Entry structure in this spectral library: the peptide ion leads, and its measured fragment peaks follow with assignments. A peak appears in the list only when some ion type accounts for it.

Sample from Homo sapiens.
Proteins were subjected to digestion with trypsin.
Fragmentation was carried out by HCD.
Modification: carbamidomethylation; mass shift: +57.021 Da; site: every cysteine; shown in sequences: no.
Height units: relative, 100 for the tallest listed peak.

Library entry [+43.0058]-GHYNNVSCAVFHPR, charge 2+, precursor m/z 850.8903
```
    175.12	18% "y1"
    210.10	21% "a2"
    238.09	100% "b2"
    255.14	11% "y2-NH3"
    272.17	39% "y2"
    273.13	7% "internal-HY-CO"
    301.13	9% "internal-HY"
    373.16	13% "a3"
    392.20	7% "y3-NH3"
    401.16	24% "b3"
    409.23	17% "y3"
    515.20	12% "b4"
    556.30	16% "y4"
    601.25	5% "a5"
    612.22	7% "b5-NH3"
    629.24	15% "b5"
    655.37	9% "y5"
    726.41	11% "y6"
    728.31	8% "b6"
    800.87	7% "y13^2"
    886.44	18% "y7"
    973.47	66% "y8"
    1054.53	13% "y9-H2O"
    1072.53	27% "y9"
    1169.56	5% "y10-NH3"
    1186.58	25% "y10"
    1283.59	13% "y11-NH3"
    1300.62	60% "y11"
    1446.65	11% "y12-NH3"
    1463.68	48% "y12"
```
Estimated probability: 99%

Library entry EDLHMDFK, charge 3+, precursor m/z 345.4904
```
    110.07	64% "immonium H"
    120.08	38% "immonium F"
    129.10	71% "y1-H2O"
    130.09	33% "y1-NH3"
    147.11	42% "y1"
    223.15	9% "internal-LH-CO"
    227.07	8% "b2-H2O"
    247.07	6% "internal-MD"
    251.15	34% "internal-LH"
    269.11	15% "internal-HM"
    276.17	18% "y2-H2O"
    294.18	100% "y2"
    330.15	3% "y5-H2O^2"
    339.16	15% "y5^2"
    366.18	14% "internal-DLH"
    382.19	5% "internal-LHM"
    384.13	40% "internal-HMD"
    395.70	2% "y6^2"
    409.21	12% "y3"
    477.21	29% "b4-H2O"
    497.22	13% "internal-DLHM"
    522.24	3% "y4-H2O"
    531.20	5% "internal-HMDF"
    540.25	16% "y4"
    608.25	2% "b5-H2O"
    677.30	7% "y5"
    723.27	5% "b6-H2O"
```
Estimated probability: 99%

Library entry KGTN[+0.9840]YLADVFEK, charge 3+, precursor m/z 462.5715
```
    120.08	40% "immonium F"
    129.10	16% "y1-H2O"
    130.09	11% "y1-NH3"
    136.08	68% "immonium Y"
    147.11	24% "y1"
    258.15	15% "y2-H2O"
    276.16	21% "y2"
    286.14	15% "internal-ADV"
    384.19	11% "b4-H2O"
    402.20	35% "b4"
    423.22	38% "y3"
    433.21	4% "internal-ADVF"
    437.17	6% "internal-GTN[+0.9840]Y"
    522.29	32% "y4"
    537.27	12% "a5"
    547.25	18% "b5-H2O"
    565.26	100% "b5"
    637.32	50% "y5"
    650.35	6% "a6"
    660.33	7% "b6-H2O"
    678.35	34% "b6"
    708.36	94% "y6"
    749.38	4% "b7"
    864.41	8% "b8"
```
Estimated probability: 99%